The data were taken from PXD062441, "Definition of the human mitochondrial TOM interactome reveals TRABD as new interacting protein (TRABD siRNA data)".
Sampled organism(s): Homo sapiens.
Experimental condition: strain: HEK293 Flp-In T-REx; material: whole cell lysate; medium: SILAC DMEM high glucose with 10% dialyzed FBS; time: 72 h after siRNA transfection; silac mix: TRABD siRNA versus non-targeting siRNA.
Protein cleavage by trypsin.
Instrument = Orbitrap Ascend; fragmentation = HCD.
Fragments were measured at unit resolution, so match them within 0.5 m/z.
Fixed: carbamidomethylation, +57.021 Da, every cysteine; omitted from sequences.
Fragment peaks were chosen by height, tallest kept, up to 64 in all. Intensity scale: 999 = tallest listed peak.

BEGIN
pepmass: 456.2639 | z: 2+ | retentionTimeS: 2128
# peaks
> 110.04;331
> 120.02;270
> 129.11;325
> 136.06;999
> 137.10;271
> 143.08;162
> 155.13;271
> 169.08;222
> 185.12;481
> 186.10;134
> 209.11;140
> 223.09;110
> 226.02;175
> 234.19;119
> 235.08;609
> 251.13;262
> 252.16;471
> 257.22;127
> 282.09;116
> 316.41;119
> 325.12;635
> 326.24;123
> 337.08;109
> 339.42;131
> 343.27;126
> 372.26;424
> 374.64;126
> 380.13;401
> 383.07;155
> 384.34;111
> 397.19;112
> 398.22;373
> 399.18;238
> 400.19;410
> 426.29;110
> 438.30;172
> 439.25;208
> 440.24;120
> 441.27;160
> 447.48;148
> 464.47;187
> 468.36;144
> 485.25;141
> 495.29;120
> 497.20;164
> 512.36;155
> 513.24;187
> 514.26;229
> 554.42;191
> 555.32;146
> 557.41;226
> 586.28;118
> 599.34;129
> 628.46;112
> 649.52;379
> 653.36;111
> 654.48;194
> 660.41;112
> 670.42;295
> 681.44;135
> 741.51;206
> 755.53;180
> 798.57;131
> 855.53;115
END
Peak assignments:
  155.13 y1
  252.16 y2
  512.36 y4
  649.52 y5
  325.12 y5^2
  400.19 b3
  513.24 b4
  660.41 b5
  234.19 y2-H2O
  235.08 a2
  372.26 a3
  495.29 b4-H2O or y4-NH3
  447.48 p-H2O^2
  110.04 H immonium
  120.02 F immonium
Sequences that fit:
1. YVHLFPK[+8.0142]	very strong
Molecular formula: C40[13C]6H66N8[15N]2O9
Calculated monoisotopic mass: 910.5156 Da
Error: -2.6 ppm
Explained intensity: 33%
Bond coverage: 5 of 6
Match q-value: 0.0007
Organism: Homo sapiens
Observed mass: 910.513 Da
Residues whose order the peaks leave open: Y1-V2